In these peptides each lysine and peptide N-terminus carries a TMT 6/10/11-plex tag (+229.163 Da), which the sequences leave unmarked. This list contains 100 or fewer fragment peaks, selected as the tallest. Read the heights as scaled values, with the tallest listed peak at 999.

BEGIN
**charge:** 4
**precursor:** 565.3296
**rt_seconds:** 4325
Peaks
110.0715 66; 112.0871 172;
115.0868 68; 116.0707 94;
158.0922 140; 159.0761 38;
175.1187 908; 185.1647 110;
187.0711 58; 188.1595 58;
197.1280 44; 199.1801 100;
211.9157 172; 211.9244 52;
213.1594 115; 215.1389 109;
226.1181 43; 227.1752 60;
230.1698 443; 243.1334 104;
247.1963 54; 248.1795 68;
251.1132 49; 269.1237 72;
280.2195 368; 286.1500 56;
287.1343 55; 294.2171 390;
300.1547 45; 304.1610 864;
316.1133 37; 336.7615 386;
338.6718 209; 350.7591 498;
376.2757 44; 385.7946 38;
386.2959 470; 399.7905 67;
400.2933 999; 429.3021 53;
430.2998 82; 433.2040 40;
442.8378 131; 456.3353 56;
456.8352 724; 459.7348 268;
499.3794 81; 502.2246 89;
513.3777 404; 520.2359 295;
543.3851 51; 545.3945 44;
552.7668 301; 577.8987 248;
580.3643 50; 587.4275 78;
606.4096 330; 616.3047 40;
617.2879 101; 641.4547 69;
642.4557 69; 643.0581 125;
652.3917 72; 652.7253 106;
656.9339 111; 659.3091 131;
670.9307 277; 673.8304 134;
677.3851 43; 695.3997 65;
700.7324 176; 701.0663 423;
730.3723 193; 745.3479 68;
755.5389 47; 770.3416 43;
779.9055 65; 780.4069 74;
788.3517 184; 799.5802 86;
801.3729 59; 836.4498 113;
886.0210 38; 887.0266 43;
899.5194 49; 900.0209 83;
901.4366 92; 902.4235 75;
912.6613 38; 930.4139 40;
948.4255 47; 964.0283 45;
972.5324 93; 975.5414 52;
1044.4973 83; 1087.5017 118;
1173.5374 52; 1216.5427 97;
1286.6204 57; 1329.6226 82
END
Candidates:
#1 KLVILEGELERSEER: 99%
Mods: only the fixed ones; Molecular formula: C93[13C]8H174N24[15N]2O31; Precursor mass error: -6.8 ppm; Matched intensity: 69%; Bond coverage: 13 of 14; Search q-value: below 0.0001; Protein: Tropomyosin 2 (TPM2, A0A3Q2H546); Residues: 193-207; Observed mass: 2257.289 Da; Order not shown by the fragments: L9-E10
Ion assignments: 400.2933 b3^2+, 175.1187 y1, 304.1610 y2, 456.8352 b4^2+, 350.7591 b2^2+, 230.1698 tag ion, 513.3777 b5^2+, 294.2171 b1^2+, 606.4096 b7^2+, 552.7668 y9^2+, 520.2359 y4, 670.9307 b8^2+, 459.7348 y7^2+, 577.8987 b6^2+, 338.6718 y5^2+, 730.3723 y12^2+, 788.3517 y6-17, 112.0871 imm. R-17, 158.0922 y1-17, 673.8304 y11^2+, 659.3091 y5-17, 1087.5017 y9-17, 213.1594 internal LV, 836.4498 y14^2+, 185.1647 internal LV-28, 215.1389 internal LE-28, 652.7253 b13^3+ M+1, 243.1334 internal LE, 617.2879 y10^2+, 199.1801 internal IL-28, 1216.5427 y10-17, 901.4366 y7-17, 502.2246 y4-18, 799.5802 b3, 1329.6226 y11-17, 587.4275 b1, 780.4069 y13^2+ M+1, 652.3917 b13^3+, 779.9055 y13^2+, 695.3997 b14^3+, 227.1752 internal IL, 187.0711 internal EG, 286.1500 y2-18, 287.1343 y2-17, 580.3643 b11^3+, 300.1547 internal LEG, 226.1181 y5^3+, 433.2040 y3, 159.0761 internal EG-28, 912.6613 b4, 316.1133 internal EGE

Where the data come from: Organism(s): Equus caballus. Sample conditions: strain: Thoroughbred; material: gluteus medius muscle; mixed groups: 5 RER-susceptible and 5 control horses in one TMT11 multiplex. Enzyme: trypsin. Instrument | Q Exactive HF.